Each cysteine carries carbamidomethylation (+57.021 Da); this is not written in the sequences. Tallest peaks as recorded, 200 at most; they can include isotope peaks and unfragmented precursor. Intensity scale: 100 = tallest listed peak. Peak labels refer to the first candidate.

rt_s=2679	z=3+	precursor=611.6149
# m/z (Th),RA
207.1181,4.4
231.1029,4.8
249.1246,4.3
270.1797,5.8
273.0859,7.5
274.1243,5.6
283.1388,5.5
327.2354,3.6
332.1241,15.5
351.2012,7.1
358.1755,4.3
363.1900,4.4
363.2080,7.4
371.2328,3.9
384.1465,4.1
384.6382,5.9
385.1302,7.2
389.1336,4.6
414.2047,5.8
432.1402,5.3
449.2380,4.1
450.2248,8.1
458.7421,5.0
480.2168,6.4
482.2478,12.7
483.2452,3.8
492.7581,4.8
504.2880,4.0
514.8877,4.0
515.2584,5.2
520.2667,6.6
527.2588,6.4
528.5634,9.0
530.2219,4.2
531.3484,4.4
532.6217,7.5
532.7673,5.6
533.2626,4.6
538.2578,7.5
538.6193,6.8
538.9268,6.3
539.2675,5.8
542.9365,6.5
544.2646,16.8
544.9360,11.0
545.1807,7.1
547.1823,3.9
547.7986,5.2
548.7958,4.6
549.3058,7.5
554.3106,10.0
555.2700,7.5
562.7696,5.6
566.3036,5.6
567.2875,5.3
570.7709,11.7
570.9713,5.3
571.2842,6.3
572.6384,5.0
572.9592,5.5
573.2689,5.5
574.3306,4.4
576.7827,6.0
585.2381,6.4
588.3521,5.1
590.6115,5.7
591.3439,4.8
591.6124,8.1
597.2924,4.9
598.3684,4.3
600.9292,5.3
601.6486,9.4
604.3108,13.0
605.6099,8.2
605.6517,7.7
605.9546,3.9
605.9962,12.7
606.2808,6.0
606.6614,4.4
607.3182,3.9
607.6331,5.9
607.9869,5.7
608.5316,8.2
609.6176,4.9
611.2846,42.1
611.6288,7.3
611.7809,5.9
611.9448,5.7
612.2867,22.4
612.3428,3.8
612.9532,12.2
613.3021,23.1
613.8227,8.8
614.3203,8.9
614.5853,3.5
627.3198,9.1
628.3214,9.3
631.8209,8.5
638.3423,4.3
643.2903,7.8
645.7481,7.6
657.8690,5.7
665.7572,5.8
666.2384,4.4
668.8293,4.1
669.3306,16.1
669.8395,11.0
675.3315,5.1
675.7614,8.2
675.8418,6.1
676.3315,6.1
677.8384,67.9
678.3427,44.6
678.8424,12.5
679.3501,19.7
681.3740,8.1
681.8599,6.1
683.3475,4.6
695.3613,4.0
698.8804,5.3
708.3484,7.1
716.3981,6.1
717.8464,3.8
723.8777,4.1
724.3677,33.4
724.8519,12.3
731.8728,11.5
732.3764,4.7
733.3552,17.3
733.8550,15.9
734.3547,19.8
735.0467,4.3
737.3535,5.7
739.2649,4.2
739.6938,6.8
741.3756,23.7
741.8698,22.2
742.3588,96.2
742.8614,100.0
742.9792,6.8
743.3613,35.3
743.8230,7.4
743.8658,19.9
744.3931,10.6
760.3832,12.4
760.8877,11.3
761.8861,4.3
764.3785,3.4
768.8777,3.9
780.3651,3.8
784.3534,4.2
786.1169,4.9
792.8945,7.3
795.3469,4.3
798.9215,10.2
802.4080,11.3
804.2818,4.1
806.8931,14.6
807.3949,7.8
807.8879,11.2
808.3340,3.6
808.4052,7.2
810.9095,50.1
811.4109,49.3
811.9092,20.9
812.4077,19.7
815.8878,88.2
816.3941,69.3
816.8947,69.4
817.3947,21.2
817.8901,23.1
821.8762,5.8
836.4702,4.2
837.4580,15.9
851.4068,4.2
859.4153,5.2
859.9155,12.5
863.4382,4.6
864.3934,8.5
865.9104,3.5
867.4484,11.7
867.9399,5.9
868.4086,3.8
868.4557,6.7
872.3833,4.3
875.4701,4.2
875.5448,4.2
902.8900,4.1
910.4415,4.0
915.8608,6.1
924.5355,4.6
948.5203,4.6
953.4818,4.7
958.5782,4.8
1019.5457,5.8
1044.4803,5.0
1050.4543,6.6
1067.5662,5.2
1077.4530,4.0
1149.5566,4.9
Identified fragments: 351.20 [y3] | 724.37 [y6] | 837.46 [y7] | 547.80 [y9++] | 677.84 [y11++] | 742.36 [y12++] | 815.89 [y13++] | 544.26 [y13+++] | 859.42 [y14++] | 739.26 [b6] | 948.52 [y8-NH3] | 604.31 [y10-H2O++] | 668.83 [y11-H2O++] | 669.33 [y11-NH3++] | 733.36 [y12-H2O++] | 806.89 [y13-H2O++] | 332.12 [b3-H2O] | 605.61 [prec-H2O+++] | 678.34 [y11++ iso1] | 678.84 [y11++ iso2] | 679.35 [y11++ iso3] | 733.86 [y12-H2O++ iso1] | 734.35 [y12-H2O++ iso2] | 742.86 [y12++ iso1] | 743.36 [y12++ iso2] | 743.87 [y12++ iso3] | 807.39 [y13-H2O++ iso1] | 816.39 [y13++ iso1] | 816.89 [y13++ iso2] | 817.39 [y13++ iso3]
Call: DSFEEMEKLIEMGFK
Match confidence: firm, 99%
Lower-ranked matches: none found
Molecular formula: C81H125N17O27S2
Calculated monoisotopic mass: 1831.8372 Da
Mass error: -7.8 ppm
Backbone bonds with an ion: 8 of 14
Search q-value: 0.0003
Observed mass: 1831.823 Da
Residues whose order the peaks leave open: E5-M6, E7-K8, I10-M12, G13-K15

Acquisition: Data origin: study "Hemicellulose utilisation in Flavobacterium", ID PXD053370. The sample is from Flavobacterium sp. F52. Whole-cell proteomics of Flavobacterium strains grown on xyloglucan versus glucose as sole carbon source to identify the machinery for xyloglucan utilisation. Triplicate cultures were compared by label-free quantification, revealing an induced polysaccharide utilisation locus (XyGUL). Experimental condition: strain: DSM2064 (UW101); material: whole cells; medium: minimal A medium with xyloglucan. Digestion of the proteins employed trypsin. The mass spectrometer was Orbitrap Fusion.